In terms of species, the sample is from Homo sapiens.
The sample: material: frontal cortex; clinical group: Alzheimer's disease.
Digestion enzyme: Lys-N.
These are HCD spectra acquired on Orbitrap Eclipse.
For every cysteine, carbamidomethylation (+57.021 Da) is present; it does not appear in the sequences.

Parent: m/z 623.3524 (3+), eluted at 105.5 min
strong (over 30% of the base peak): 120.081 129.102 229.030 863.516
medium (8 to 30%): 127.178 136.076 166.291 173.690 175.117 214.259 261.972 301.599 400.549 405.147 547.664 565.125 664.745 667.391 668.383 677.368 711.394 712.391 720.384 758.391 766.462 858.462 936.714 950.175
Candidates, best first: {"KTTPPSVFFPVFVRFV": "90%"}
Modifications: none
Formula: C94H138N20O20
Calculated monoisotopic mass: 1867.0396 Da
Precursor error: -2.3 ppm
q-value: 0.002
Order not shown by the fragments: K1-V7, F12-V16
Matched peaks: {"667.39": "y(5)", "766.46": "y(6)", "863.52": "y(7)", "711.39": "b(7)", "858.46": "b(8)", "712.39": "y(12)-NH3(2+)", "120.08": "imm(F)"}